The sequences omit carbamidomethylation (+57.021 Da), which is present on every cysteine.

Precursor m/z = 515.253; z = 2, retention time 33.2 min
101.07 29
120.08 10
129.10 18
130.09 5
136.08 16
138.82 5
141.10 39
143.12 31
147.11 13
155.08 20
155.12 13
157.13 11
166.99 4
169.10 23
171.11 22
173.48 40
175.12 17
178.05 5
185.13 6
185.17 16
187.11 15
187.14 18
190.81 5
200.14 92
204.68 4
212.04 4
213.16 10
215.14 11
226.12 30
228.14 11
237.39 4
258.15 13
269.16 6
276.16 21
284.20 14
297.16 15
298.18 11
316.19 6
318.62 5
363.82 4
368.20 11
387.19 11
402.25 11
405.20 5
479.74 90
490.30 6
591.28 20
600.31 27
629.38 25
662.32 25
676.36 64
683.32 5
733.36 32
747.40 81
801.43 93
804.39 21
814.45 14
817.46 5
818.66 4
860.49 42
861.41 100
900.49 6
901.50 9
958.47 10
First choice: APGAAAWEEK
Probability: 0.99
Monoisotopic mass: 1028.4927 Da
Matched intensity: 37%
Backbone bonds with an ion: 9 of 9
Source protein: Formate dehydrogenase, alpha subunit, selenocysteine-containing (fdnG-2, Q728X0)
Residues: 110-119
Order not fixed by the main ion series: none
Fragment annotation: y1 = 147.11; y2 = 276.16; y3 = 405.20; y4 = 591.28; y5 = 662.32; y6 = 733.36; y7 = 804.39; y8 = 861.41; y9 = 958.47; y9++ = 479.74; b2 = 169.10; b3 = 226.12; b4 = 297.16; b5 = 368.20; y1-H2O = 129.10; y1-NH3 = 130.09; y2-H2O = 258.15; y3-H2O = 387.19; a2 = 141.10; a4 = 269.16

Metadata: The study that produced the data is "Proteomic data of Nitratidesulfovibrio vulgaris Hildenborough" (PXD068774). The sample analysed here came from Nitratidesulfovibrio vulgaris str. Hildenborough. Sample details: strain: Hildenborough DSM 644; material: whole cell pellet; treatment: no sulfamethoxazole; dose: 0 µM; medium: hydrogen, acetate, sulfate; time: day 31, late stationary phase; extract: tryptic digest of crude extract. The proteins had been digested by trypsin. Which instrument and fragmentation? Orbitrap Fusion and HCD.